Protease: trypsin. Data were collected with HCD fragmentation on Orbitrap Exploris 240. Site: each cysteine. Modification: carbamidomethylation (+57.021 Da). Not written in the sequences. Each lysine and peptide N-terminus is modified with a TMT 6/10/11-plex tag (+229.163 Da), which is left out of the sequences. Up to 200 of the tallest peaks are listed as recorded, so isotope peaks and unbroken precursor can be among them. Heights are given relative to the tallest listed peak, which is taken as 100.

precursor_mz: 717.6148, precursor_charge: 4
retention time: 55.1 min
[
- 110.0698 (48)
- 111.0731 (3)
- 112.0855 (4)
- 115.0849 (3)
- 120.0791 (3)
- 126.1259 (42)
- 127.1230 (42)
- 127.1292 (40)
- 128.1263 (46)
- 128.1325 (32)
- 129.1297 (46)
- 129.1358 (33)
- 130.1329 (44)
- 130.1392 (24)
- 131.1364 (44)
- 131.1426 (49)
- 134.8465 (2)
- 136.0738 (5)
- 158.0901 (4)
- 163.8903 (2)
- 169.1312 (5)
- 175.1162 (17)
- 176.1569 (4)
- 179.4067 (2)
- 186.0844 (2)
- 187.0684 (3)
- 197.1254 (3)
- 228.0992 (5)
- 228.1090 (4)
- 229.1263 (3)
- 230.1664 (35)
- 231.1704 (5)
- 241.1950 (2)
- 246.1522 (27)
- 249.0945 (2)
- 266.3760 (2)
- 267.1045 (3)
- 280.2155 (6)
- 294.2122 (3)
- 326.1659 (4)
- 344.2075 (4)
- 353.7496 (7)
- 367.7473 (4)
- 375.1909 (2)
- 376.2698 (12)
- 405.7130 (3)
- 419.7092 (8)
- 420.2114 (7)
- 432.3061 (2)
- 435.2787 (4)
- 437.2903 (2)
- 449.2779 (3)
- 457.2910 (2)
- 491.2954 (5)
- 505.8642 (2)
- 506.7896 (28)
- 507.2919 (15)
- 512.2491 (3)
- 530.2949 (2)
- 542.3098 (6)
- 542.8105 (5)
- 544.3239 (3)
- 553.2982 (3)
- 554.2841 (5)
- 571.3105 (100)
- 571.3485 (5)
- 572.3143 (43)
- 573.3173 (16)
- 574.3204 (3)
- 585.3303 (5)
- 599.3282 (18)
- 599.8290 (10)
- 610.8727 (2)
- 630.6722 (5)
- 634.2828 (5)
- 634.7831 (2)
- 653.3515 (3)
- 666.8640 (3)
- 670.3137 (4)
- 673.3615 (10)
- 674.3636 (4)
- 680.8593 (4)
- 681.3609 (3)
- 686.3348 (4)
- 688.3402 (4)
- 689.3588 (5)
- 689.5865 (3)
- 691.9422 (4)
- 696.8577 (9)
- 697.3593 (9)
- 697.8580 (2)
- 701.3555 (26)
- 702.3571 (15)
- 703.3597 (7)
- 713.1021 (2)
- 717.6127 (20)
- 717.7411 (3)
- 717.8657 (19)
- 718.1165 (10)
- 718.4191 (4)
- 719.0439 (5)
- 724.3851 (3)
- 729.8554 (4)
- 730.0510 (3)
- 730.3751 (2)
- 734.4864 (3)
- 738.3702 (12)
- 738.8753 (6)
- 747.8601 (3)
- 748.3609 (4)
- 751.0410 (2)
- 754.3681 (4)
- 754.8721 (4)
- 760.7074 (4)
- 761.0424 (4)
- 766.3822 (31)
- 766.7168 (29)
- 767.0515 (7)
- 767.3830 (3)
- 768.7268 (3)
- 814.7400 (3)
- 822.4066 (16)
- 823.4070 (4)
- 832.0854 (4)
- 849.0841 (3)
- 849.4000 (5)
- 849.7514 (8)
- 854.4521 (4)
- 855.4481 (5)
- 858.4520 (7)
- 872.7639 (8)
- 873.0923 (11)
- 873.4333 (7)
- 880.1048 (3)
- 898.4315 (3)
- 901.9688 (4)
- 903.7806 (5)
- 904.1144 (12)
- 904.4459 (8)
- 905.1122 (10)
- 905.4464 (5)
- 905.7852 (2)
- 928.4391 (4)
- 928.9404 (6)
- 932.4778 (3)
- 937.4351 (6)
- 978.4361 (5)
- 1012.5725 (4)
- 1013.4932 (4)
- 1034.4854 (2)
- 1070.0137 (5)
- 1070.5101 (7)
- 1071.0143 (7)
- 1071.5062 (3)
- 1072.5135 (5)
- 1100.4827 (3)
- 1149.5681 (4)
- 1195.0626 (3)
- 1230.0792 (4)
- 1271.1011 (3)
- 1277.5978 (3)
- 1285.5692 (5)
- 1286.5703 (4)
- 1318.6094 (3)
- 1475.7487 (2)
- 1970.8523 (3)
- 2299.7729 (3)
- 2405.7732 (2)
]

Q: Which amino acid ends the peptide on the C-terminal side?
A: Arginine, i.e. R.

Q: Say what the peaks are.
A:
| m/z | ion |
|---|---|
| 571.3105 | y5 |
| 131.1426 | reporter |
| 128.1263 | reporter |
| 129.1297 | reporter |
| 130.1329 | reporter |
| 131.1364 | reporter |
| 572.3143 | y5 iso1 |
| 127.1230 | reporter |
| 126.1259 | reporter |
| 127.1292 | reporter |
| 230.1664 | tag ion |
| 129.1358 | reporter |
| 128.1325 | reporter |
| 766.3822 | b13^3 |
| 766.7168 | b13^3 iso1 |
| 506.7896 | b4^2 |
| 246.1522 | y2 |
| 130.1392 | reporter |
| 717.6127 | p^4 |
| 717.8657 | p^4 iso1 |
| 599.3282 | b6^2 |
| 175.1162 | y1 |
| 573.3173 | y5 iso2 |
| 507.2919 | b4^2 iso1 |
| 738.3702 | b8^2 |
| 599.8290 | b6^2 iso1 |
| 718.1165 | p^4 iso2 |
| 696.8577 | y10^2 |
| 697.3593 | y10^2 iso1 |
| 767.0515 | b13^3 iso2 |
| 738.8753 | b8^2 iso1 |
| 542.3098 | b5^2 |
| 928.9404 | y14^2 iso1 |
| 542.8105 | b5^2 iso1 |
| 169.1312 | int. PV-CO |
| 849.4000 | y7 |
| 554.2841 | y5-NH3 |
| 978.4361 | y8 |
| 136.0738 | immonium Y |
| 630.6722 | b10^3 |
| 231.1704 | tag ion iso1 |
| 680.8593 | b7^2 |
| 686.3348 | y6 |
| 754.8721 | y11^2 iso1 |
| 928.4391 | y14^2 |
| 367.7473 | b2^2 |
| 1012.5725 | b4 |
| 326.1659 | int. PVE |
| 158.0901 | y1-NH3 |
| 754.3681 | y11^2 |
| 688.3402 | y10-NH3^2 |
| 112.0855 | immonium R-NH3 |
| 729.8554 | b8-NH3^2 |
| 197.1254 | int. PV |
| 294.2122 | b1^2 |
| 449.2779 | b3^2 |
| 120.0791 | immonium F |
| 734.4864 | b2 |
| 229.1263 | y2-NH3 |
| 574.3204 | y5 iso3 |
| 681.3609 | b7^2 iso1 |
| 767.3830 | b13^3 iso3 |
| 187.0684 | int. DA |
| 544.3239 | int. GKE |
| 553.2982 | y5-H2O |
| 186.0844 | int. AN |
| 1475.7487 | b8 |
| 375.1909 | y3 |
| 697.8580 | y10^2 iso2 |

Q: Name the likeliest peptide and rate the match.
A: {"KFYDANYDGKEYDPVEAR": "very high, 99%"}

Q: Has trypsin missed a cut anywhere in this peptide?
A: Missed after K1 and K10; count 2.

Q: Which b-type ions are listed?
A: b1, b2, b3, b4, b5, b6, b7, b8, b10 and b13.

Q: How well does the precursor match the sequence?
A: m/z calculated: 717.6259. Resulting error: -15.5 ppm.

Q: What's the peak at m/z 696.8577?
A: That's y10^2 at m/z 696.8577, in other words the last 10 residues (GKEYDPVEAR), charge 2+.